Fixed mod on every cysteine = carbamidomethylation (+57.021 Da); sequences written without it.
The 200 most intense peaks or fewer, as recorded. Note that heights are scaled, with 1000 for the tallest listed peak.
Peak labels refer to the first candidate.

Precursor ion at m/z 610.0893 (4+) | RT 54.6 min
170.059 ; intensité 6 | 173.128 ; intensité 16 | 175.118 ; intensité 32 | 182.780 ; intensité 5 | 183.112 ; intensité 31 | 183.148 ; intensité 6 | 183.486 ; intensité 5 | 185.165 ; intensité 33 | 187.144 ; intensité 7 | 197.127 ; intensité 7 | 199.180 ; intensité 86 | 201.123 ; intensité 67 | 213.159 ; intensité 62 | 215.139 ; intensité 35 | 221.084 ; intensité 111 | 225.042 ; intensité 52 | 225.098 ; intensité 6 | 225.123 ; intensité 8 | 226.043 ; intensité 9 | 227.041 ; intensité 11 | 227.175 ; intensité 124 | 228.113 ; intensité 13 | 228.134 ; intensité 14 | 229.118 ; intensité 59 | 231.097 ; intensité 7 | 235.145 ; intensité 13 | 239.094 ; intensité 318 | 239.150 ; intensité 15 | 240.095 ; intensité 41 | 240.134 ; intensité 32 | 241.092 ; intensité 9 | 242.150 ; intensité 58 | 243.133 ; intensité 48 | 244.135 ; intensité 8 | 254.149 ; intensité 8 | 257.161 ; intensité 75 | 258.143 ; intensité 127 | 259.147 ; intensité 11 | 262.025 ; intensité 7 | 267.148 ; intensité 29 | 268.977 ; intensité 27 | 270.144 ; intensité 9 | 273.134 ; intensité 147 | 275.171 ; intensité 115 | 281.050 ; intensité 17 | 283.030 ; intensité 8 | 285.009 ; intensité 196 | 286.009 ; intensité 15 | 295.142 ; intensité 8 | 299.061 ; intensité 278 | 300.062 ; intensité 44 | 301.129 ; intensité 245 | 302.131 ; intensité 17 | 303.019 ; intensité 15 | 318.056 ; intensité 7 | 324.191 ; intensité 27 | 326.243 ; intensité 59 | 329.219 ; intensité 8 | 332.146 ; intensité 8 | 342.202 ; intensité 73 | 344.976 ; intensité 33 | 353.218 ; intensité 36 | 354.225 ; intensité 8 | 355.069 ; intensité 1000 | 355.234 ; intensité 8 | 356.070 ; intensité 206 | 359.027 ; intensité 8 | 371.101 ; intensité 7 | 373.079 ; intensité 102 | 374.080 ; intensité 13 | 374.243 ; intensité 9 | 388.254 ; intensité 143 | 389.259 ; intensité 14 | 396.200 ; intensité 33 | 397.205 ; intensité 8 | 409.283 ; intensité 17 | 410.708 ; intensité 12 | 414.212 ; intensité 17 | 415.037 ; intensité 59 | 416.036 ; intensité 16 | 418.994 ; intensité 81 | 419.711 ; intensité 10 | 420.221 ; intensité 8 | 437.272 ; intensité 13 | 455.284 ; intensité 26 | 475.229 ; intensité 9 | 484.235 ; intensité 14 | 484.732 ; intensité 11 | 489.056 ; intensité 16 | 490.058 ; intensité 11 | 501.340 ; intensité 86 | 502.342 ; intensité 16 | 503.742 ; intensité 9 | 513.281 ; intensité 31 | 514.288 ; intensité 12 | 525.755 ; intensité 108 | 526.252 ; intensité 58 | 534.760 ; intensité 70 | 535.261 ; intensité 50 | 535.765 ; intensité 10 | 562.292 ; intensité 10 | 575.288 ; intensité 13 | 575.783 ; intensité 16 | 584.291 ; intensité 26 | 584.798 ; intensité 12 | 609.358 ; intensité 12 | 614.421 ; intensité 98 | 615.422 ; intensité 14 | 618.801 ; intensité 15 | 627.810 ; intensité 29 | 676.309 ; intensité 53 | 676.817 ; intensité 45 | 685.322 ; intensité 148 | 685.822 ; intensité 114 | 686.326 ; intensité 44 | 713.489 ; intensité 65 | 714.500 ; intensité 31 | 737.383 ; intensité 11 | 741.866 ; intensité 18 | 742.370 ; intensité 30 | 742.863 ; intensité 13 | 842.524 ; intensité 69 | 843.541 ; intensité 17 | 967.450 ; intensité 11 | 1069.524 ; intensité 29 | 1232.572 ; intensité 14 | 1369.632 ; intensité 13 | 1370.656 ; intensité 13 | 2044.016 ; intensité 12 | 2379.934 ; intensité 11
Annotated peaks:
- y2 +QK, 275.171
- y3 +L, 388.254
- y4 +L, 501.340
- y5 +L, 614.421
- y6 +V, 713.489
- y7 +E, 842.524
- b2 +HY, 301.129
- b3 +I, 414.212
- b4 +V, 513.281
- b7 2+ +SHT, 419.711
- b8 +E, 967.450
- b8 2+, 484.235
- b9 2+ +T, 534.760
- b10 2+ +V, 584.291
- b11 2+ +S, 627.810
- b12 +D, 1369.632
- b12 2+, 685.322
- b13 2+ +L, 741.866
- y2-H2O, 257.161
- y2-NH3, 258.143
- b3-H2O, 396.200
- b7-H2O 2+, 410.708
- b8-H2O 2+, 475.229
- b9-H2O 2+, 525.755
- b10-H2O 2+, 575.288
- b11-H2O 2+, 618.801
- b12-H2O 2+, 676.309
- a2, 273.134
- int(VLL), 326.243
- int(TET), 332.146
- int(DLL), 342.202
- int(LLQ), 355.234
- int(LLEV), 455.284
- y2-NH3 13C, 259.147
- b2 13C, 302.131
- y3 13C, 389.259
- b3-H2O 13C, 397.205
- b8 2+ 13C, 484.732
- y4 13C, 502.342
- b4 13C, 514.288
- b9-H2O 2+ 13C, 526.252
- b9 2+ 13C, 535.261
- b9 2+ 13C2, 535.765
- y5 13C, 615.422
- b12 2+ 13C, 685.822
- b12 2+ 13C2, 686.326
- b13 2+ 13C, 742.370
Top candidate: HYIVSHTETVSDLLEVLLLQK 99%
Mods: none | Calculated monoisotopic mass: 2436.3264 Da | Precursor error: +0.7 ppm | Bond coverage: 16 of 20 | Source protein: Phosphoenolpyruvate carboxylase (ppc, A0A9W6LQN1) | Position in protein: 502-522 | Precursor neutral mass: 2436.328 Da | Residues the ladder does not order: H1-Y2, S5-T7, Q20-K21

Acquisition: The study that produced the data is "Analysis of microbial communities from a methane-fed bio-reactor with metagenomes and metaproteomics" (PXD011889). The sample: organism: bioreactor microbial community (Methylocystis, Pseudoxanthomonas, Meiothermus); treatment: methane with selenate as electron acceptor. Peptides were produced with trypsin as the protease. Instrument used: Q Exactive Plus. Fragmentation used: HCD.